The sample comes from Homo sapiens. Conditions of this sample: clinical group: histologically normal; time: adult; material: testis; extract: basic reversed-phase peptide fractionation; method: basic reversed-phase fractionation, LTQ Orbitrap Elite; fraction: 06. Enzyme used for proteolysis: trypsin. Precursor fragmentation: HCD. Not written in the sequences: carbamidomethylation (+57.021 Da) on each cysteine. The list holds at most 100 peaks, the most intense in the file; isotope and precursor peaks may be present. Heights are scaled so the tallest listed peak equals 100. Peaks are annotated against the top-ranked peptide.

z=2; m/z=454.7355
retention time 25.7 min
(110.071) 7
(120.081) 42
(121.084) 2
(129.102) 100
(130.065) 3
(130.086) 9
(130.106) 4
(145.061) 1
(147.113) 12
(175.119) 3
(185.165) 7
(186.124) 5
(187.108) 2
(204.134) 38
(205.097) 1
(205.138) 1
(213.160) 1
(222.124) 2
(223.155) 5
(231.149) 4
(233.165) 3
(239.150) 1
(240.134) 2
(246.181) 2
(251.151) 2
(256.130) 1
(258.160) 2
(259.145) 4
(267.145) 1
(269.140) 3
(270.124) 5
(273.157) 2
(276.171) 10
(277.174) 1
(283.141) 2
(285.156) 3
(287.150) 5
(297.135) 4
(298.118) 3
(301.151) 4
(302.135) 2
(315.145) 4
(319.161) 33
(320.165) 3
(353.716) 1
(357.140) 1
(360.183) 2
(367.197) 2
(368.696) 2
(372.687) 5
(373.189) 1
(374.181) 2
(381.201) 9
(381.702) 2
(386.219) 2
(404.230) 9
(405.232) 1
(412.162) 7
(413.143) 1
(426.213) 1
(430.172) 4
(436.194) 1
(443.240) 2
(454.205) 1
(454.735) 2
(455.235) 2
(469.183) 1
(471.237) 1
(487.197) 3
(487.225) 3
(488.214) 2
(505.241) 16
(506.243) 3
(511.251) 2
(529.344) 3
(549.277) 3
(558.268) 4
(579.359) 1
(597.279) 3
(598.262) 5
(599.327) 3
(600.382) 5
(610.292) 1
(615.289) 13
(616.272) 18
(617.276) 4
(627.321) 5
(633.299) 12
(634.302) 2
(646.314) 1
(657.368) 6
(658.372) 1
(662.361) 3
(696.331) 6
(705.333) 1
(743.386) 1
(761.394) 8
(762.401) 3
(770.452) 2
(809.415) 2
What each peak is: 147.113 = y1 +K; 204.134 = y2 +G; 319.161 = y3 +N(+0.98); 505.241 = y4 +W; 633.299 = y5 +Q; 761.394 = y6 +K; 381.201 = y6^2; 276.171 = b2 +FK; 404.230 = b3 +Q; 705.333 = b5 +WN(+0.98); 129.102 = y1-18; 130.086 = y1-17; 186.124 = y2-18; 187.108 = y2-17; 301.151 = y3-18; 302.135 = y3-17; 488.214 = y4-17; 616.272 = y5-17; 372.687 = y6-17^2; 258.160 = b2-18; 259.145 = b2-17; 386.219 = b3-18; 454.735 = precursor^2; 287.150 = int QW-28; 315.145 = int QW; 430.172 = int QWN(+0.98); 443.240 = int KQW; 487.197 = int QWN(+0.98)G; 558.268 = int KQWN(+0.98); 120.081 = immonium F; 121.084 = immonium F 13C; 130.106 = y1-18 13C; 205.138 = y2 13C; 277.174 = b2 13C; 320.165 = y3 13C; 373.189 = y6-17^2 13C; 381.702 = y6^2 13C; 405.232 = b3 13C; 455.235 = precursor^2 13C; 506.243 = y4 13C; 617.276 = y5-17 13C; 634.302 = y5 13C; 762.401 = y6 13C
Assignment: FKQWN(+0.98)GK (0.99)
Mods: deamidation on N5 | Elemental formula: C43H61N11O11 | Intensity explained: 71% | Cleavages seen: 6 of 6 | Protein match: Apoptosis-inducing factor 1, mitochondrial (AIFM1, O95831) | Location: 193-199 | Order not fixed by the main ion series: none